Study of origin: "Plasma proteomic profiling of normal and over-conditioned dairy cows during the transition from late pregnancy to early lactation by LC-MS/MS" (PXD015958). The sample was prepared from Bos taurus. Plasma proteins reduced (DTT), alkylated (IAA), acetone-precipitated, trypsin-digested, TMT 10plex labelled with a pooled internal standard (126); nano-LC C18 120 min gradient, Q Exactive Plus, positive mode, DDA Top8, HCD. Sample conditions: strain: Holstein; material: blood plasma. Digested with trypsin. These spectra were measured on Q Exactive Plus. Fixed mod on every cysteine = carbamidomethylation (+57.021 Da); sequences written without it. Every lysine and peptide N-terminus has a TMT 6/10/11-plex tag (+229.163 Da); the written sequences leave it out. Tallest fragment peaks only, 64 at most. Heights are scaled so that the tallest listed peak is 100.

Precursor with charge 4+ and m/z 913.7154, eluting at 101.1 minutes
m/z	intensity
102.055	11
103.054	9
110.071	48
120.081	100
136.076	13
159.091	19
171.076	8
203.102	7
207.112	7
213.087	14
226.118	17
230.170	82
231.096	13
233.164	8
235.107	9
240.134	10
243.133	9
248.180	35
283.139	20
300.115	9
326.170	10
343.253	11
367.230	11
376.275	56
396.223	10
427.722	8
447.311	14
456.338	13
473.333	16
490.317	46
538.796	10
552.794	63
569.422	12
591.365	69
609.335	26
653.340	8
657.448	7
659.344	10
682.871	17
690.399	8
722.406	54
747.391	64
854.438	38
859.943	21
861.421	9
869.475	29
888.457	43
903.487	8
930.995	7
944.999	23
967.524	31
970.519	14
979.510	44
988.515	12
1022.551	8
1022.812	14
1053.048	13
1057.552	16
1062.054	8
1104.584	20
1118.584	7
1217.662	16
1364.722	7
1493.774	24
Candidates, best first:
  HLQMDIHIFEPQGISFLETESTFMTNK: 90%
PTMs: only the fixed ones; Elemental formula: C159[13C]8H257N37[15N]2O48S2; Calculated monoisotopic mass: 3650.8519 Da; Neutral mass: 3650.832 Da; Order not fixed by the main ion series: L2-D5, P11-Q12, E18-E20
Annotated peaks:
mz,ion
102.055,immonium E
110.071,immonium H
120.081,immonium F
203.102,internal-ET-CO
207.112,internal-SF-CO
213.087,internal-ET-H2O
226.118,internal-PQ
230.170,tag ion
231.096,internal-ET
235.107,internal-SF
243.133,internal-LE
283.139,internal-PQG
367.230,b1
376.275,y1
396.223,internal-PQGI
427.722,b5^2
490.317,y2
552.794,b7^2
591.365,y3
609.335,b8^2
659.344,b15^3
682.871,b9^2
722.406,y4
747.391,b10^2
854.438,b5
859.943,b12^2
869.475,y5
888.457,b13^2
944.999,b14^2
967.524,b6
970.519,y6
979.510,b15-H2O^2
988.515,b15^2
1053.048,b16-H2O^2
1057.552,y7
1062.054,b16^2
1104.584,b7
1118.584,b17^2
1217.662,b8
1364.722,b9
1493.774,b10